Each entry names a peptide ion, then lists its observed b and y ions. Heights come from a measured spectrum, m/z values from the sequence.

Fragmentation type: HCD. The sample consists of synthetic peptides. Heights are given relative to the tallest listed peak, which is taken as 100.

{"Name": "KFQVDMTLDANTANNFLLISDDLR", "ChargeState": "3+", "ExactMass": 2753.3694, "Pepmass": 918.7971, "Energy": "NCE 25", "mass_to_charge": [175.12, 288.20, 404.23, 518.26, 605.29, 682.83, 718.37, 749.37, 831.46, 850.41, 896.45, 905.93, 944.54, 963.50, 1078.52, 1091.61, 1149.56, 1205.65, 1319.70, 1390.73, 1435.69], "h": [11, 17, 9, 28, 100, 23, 90, 13, 76, 13, 11, 51, 72, 16, 13, 27, 25, 18, 30, 11, 11], "ann": ["y1", "y2", "b3", "y4", "y5", "b12++", "y6", "b6", "y7", "b7", "y16++", "b16++", "y8", "b8", "b9", "y9", "b10", "y10", "y11", "y12", "b13"]}

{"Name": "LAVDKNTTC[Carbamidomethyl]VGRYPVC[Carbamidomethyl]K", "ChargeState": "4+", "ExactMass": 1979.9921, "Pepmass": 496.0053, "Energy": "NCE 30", "mass_to_charge": [136.08, 147.11, 185.13, 307.14, 439.23, 440.23, 489.76, 503.26, 528.27, 566.61, 569.78, 580.29, 599.63, 612.30, 620.30, 623.31, 666.33, 670.83, 727.85, 791.90, 849.41, 879.45], "h": [5, 11, 34, 15, 1, 7, 6, 5, 24, 33, 20, 5, 71, 2, 12, 100, 3, 15, 33, 11, 18, 4], "ann": ["imm Y", "y1", "b2", "y2", "b12+++", "y7++", "y8++", "y4", "y13+++", "y14+++", "y9++", "b11++", "y15+++", "b16+++", "y10++", "y16+++", "y5", "y11++", "y12++", "y13++", "y14++", "y7"]}

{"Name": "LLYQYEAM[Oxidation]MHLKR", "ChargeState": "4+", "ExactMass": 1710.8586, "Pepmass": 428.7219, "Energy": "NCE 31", "mass_to_charge": [175.12, 185.12, 227.18, 277.18, 301.49, 303.21, 342.70, 390.24, 416.22, 416.30, 451.74, 516.26, 518.30, 553.36, 597.79, 661.82, 681.36, 684.40, 831.43, 902.47, 1031.51], "h": [39, 2, 55, 15, 2, 20, 12, 19, 30, 33, 100, 34, 15, 42, 18, 2, 7, 22, 3, 4, 1], "ann": ["y1", "y4+++", "b2", "y4++", "y7+++", "y2", "y5++", "b3", "y6++", "y3", "y7++", "y8++", "b4", "y4", "y9++", "y10++", "b5", "y5", "y6", "y7", "y8"]}

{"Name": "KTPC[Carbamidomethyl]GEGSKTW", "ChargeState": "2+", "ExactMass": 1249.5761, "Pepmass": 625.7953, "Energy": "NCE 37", "mass_to_charge": [205.10, 230.15, 306.14, 409.18, 434.24, 462.70, 511.22, 521.27, 523.75, 561.75, 578.29, 673.30, 707.34, 764.36, 817.35, 924.39, 945.45, 1021.44, 1122.49], "h": [63, 37, 68, 25, 23, 9, 71, 7, 7, 4, 24, 6, 7, 47, 57, 51, 23, 100, 13], "ann": ["y1", "b2", "y2", "b8++", "y3", "y8++", "y9++", "y4", "b10++", "y10++", "y5", "b6", "y6", "y7", "b8", "y8", "b9", "y9", "y10"]}

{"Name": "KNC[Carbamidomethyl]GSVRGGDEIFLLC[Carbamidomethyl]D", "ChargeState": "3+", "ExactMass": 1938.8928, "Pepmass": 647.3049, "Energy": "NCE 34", "mass_to_charge": [134.04, 243.15, 274.12, 294.08, 403.18, 407.16, 430.21, 516.24, 520.24, 580.76, 637.30, 646.30, 697.34, 710.84, 767.38, 802.40, 823.92, 1031.47, 1160.51, 1273.60], "h": [18, 2, 14, 100, 1, 10, 1, 9, 1, 25, 54, 2, 13, 66, 40, 1, 6, 3, 3, 3], "ann": ["y1", "b2", "b5++", "y2", "b3", "y3", "b8++", "b10++", "y4", "b11++", "b12++", "b6", "y12++", "b13++", "b14++", "b7", "b15++", "b10", "b11", "b12"]}

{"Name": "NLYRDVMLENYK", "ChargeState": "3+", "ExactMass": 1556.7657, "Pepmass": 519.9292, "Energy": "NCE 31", "mass_to_charge": [147.11, 228.13, 310.18, 331.67, 333.68, 381.20, 391.20, 399.20, 424.22, 446.72, 547.30, 553.26, 567.78, 584.29, 662.33, 665.83, 666.35, 706.34, 722.37, 761.39, 797.39, 892.43, 896.45, 1005.52, 1011.48, 1134.56, 1167.58, 1248.60], "h": [9, 7, 13, 3, 5, 1, 1, 2, 14, 1, 1, 26, 1, 7, 12, 81, 100, 1, 13, 14, 16, 6, 1, 1, 1, 1, 1, 1], "ann": ["y1", "b2", "y2", "b5++", "y5++", "b6++", "b3", "y6++", "y3", "b7++", "b4", "y4", "b9++", "y9++", "b5", "y10++", "y5", "b11++", "y11++", "b6", "y6", "b7", "y7", "b8", "y8", "b9", "y9", "b10"]}